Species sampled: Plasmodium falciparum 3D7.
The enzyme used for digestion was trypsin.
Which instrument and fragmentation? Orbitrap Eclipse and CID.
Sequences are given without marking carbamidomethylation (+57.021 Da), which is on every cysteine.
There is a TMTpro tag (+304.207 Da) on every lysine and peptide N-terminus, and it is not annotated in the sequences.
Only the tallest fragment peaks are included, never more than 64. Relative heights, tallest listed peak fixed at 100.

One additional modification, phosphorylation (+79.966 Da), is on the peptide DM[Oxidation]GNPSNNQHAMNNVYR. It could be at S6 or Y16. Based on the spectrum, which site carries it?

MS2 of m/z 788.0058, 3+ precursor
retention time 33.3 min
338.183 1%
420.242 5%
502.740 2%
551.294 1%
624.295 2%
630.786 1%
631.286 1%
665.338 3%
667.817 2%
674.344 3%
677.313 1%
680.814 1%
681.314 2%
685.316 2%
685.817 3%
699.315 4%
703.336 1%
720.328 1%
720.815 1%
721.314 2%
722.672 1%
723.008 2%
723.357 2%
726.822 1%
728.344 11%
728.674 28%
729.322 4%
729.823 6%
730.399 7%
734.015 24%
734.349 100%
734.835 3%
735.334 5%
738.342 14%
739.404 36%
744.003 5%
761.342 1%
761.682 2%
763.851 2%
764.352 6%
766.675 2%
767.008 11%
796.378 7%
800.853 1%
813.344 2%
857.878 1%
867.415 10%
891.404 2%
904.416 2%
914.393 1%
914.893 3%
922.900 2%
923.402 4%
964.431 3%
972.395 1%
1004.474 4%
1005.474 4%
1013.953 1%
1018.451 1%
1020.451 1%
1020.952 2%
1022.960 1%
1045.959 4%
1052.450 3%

The modification is placed on S6, which gives DM[Oxidation]GNPS[Phospho]NNQHAMNNVYR. S6 fits y6 at 796.378, y7 at 867.415 and y8 at 1004.474; the alternative, Y16, fails to.

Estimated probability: 99%
Matched peaks: 338.183 is y2 | 420.242 is b1 | 502.740 is y8(2+) | 551.294 is y4 | 624.295 is b3 | 665.338 is y5 | 674.344 is b4-CH4SO | 680.814 is y11(2+) | 699.315 is b10-H3PO4(2+) | 720.328 is b4-H2O | 721.314 is b4-NH3 | 734.835 is b11-H3PO4(2+) | 735.334 is b11-H3PO4(2+) iso1 | 738.342 is b4 | 763.851 is y13-H3PO4(2+) | 766.675 is precursor-CH4SO(3+) | 796.378 is y6 | 867.415 is y7 | 904.416 is b6-H3PO4 | 914.393 is b14-H3PO4(2+) | 914.893 is b14-H3PO4(2+) iso1 | 922.900 is y16-H3PO4(2+) | 1004.474 is y8 | 1005.474 is y8 iso1 | 1018.451 is b7-H3PO4